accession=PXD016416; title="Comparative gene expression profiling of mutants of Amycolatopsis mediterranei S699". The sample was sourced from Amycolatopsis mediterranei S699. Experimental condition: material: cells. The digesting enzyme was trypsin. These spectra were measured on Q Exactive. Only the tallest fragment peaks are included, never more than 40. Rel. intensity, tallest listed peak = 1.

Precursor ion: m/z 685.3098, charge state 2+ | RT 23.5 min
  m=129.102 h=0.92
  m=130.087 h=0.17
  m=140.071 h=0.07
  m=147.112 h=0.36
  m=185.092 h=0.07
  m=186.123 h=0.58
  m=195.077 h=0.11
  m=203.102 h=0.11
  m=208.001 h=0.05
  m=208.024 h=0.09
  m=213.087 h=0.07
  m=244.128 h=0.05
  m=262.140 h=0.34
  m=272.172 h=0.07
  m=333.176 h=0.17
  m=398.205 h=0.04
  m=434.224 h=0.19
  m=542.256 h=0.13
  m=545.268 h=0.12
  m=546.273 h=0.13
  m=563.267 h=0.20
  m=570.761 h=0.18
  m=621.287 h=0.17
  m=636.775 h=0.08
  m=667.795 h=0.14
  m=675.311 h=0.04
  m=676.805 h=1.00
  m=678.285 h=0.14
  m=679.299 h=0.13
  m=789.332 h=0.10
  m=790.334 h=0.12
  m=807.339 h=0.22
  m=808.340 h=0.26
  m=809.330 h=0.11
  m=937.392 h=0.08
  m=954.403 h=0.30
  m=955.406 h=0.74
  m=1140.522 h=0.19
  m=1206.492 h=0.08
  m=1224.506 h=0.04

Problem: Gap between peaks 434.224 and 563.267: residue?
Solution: With a residue mass of 129.043, glutamate (E) matches the gap of 129.043.

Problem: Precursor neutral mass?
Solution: M = (m/z − 1.00728) × 2 = 1368.605 Da.

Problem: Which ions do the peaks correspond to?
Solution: 147.11 = y1, 262.14 = y2, 333.18 = y3, 434.22 = y4, 563.27 = y5, 954.40 = y8, 129.10 = y1-H2O, 130.09 = y1-NH3, 244.13 = y2-H2O, 213.09 = b2-H2O, 398.21 = b4-H2O, 545.27 = b5-H2O, 789.33 = b7-H2O, 203.10 = a2, 186.12 = int(GK)

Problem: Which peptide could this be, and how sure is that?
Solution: ETGKFEDETADK
Conf.: high, 99%

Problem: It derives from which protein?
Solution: ATP synthase subunit alpha (atpA, A0A9R0P570), residues 488 to 499.

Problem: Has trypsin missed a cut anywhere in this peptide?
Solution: Number missed: 1, directly after K4.